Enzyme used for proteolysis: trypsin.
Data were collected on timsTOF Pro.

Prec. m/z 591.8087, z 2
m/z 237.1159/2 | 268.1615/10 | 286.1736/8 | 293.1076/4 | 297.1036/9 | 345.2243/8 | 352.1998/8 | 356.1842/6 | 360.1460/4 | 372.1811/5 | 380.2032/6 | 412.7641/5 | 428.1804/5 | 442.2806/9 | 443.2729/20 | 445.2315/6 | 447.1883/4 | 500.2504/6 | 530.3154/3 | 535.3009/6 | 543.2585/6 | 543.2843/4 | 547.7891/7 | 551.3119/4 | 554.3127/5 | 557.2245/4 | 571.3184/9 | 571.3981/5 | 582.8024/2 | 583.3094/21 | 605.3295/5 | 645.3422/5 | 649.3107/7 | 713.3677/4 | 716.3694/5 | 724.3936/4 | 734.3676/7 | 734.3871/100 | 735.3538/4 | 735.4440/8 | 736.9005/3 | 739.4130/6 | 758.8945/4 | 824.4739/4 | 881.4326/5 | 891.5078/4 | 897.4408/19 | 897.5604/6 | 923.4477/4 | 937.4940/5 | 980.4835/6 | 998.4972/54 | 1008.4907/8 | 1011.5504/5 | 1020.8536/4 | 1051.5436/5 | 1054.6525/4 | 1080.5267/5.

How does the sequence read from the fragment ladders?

The precursor ion (m/z 591.8087, charge 2+) has a neutral mass of 1181.603 Da.

y ladder, starting at 19.018 for water plus a proton, read from the C-terminus:
y? 345.2243: +326.2065 = a gap, not read here
y? 442.2806: +97.0563 = P
y? 571.3184: +129.0378 = E
y? 734.3871: +163.0687 = Y
y? 897.4408: +163.0537 = Y
y? 998.4972: +101.0564 = T
Last y -> MH+ (whole peptide): 184.11 = a gap (could be A + L/I, in either order)

b ladder as read from the N-terminus, with a proton (1.007) as the base:
b? 286.1736: +285.1663 = a gap (could be V + W, in either order)
b? 1008.4907: +722.3171 = a gap, not read here
Going from the last b ion to the whole peptide (MH+ minus water): 156.11 = R

b 1008.4907 plus y 345.2243 differs from the neutral mass plus two protons by 170.10 = a gap (could be A + V, or G + L/I, in either order)

These steps get as far as <gap 184.11>TYYEP<gap 170.10>R, leaving the gaps open.

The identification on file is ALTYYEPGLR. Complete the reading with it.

- AL: calculated 184.121, observed 184.11
- GL: calculated 170.106, observed 170.10
Its calculated mass is 1181.608 Da, and the precursor gives 1181.603.

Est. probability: 0.99
Fragment assignments:
mz,ion
268.1615,b3-H2O+
286.1736,b3+
345.2243,y3+
428.1804,internal TYY
442.2806,y4+
447.1883,internal YEPG
547.7891,y9-NH3++
557.2245,internal TYYE
571.3184,y5+
582.8024,precursor-H2O++
583.3094,precursor-NH3++
716.3694,y6-H2O+
734.3871,y6+
897.4408,y7+
980.4835,y8-H2O+
998.4972,y8+
1008.4907,b9+